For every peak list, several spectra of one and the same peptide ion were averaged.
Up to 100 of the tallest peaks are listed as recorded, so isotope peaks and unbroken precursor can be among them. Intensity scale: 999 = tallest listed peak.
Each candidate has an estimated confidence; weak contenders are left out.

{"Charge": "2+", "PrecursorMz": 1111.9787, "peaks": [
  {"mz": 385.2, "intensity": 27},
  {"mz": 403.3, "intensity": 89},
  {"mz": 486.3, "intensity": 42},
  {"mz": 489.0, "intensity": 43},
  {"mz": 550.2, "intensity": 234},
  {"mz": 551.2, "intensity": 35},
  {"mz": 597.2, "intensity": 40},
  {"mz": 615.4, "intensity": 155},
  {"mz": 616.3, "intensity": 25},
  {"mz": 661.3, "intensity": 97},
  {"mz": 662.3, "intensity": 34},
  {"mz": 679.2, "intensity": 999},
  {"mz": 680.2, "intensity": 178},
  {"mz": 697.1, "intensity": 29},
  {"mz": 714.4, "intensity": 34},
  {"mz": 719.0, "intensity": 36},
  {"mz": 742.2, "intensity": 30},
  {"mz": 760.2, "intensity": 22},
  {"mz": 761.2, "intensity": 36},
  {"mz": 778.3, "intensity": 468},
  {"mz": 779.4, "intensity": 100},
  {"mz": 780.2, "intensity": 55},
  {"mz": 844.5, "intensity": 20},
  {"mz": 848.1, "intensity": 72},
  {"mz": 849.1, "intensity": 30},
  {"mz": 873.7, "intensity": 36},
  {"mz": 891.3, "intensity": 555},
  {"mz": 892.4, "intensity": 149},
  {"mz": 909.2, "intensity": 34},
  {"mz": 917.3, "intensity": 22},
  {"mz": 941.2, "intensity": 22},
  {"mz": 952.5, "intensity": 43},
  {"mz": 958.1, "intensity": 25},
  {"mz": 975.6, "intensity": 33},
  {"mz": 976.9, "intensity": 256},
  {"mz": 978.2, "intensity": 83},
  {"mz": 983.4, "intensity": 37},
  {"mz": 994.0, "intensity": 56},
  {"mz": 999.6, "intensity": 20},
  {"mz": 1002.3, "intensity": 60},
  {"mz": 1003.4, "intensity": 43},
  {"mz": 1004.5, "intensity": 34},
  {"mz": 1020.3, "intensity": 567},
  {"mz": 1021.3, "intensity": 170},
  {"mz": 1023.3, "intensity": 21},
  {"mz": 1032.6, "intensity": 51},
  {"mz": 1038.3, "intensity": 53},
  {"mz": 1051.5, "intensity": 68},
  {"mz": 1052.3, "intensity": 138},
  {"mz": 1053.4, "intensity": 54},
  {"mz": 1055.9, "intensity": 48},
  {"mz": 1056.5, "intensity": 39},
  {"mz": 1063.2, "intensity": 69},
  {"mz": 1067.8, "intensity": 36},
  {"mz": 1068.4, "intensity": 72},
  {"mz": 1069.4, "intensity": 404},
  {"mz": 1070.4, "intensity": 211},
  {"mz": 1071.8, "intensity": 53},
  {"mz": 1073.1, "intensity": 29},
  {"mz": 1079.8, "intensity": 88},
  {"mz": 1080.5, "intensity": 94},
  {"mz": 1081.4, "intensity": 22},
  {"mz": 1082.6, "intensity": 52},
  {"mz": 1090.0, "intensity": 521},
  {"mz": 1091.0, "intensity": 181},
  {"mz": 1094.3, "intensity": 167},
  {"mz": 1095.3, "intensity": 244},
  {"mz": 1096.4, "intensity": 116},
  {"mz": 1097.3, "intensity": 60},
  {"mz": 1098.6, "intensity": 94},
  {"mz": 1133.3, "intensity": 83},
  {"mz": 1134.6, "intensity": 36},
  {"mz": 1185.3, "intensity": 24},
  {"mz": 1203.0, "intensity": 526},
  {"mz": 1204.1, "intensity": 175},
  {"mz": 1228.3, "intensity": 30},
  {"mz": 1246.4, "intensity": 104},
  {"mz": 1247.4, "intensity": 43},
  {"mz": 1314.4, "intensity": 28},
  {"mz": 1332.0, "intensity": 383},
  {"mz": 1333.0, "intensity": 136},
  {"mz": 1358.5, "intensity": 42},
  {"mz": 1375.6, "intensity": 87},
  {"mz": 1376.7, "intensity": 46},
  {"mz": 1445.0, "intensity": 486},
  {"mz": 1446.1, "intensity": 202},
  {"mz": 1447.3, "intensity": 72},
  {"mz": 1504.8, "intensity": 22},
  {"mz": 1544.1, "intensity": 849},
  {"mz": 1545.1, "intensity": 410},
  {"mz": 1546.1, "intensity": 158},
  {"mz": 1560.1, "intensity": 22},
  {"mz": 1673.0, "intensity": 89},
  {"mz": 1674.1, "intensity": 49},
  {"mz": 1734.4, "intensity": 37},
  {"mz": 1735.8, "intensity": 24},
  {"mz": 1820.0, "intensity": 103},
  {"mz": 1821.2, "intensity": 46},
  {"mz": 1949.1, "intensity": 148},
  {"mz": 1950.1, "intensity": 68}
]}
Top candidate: C(pyrocam)DMVDDEELLELVEM(ox)EVR
Certainty: high
Modifications: cyclised carbamidomethylation on C1 and oxidation on M15
Calculated monoisotopic mass: 2221.9429 Da
Intensity explained: 47%
Bond coverage: 12 of 17
Order not shown by the fragments: C1-M3, E16-R18
Labelled peaks:
mz,ion
385.2,y_3-H2O
403.3,y_3
489.0,b_4
550.2,y_4
551.2,y_4 iso1
679.2,y_5
680.2,y_5 iso1
719.0,b_6
760.2,y_6-H2O
761.2,y_6-NH3
778.3,y_6
779.4,y_6 iso1
848.1,b_7
849.1,b_7 iso1
891.3,y_7
892.4,y_7 iso1
917.3,y_15(2+)
976.9,b_8
1002.3,y_8-H2O
1020.3,y_8
1021.3,y_8 iso1
1090.0,b_9
1091.0,b_9 iso1
1133.3,y_9
1185.3,b_10-H2O
1203.0,b_10
1204.1,b_10 iso1
1246.4,y_10
1247.4,y_10 iso1
1314.4,b_11-H2O
1358.5,y_11-NH3
1375.6,y_11
1376.7,y_11 iso1

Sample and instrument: Sample origin: Escherichia coli. The peptide ions were fragmented by CID. The fragment scans are low resolution (about ±0.5 m/z).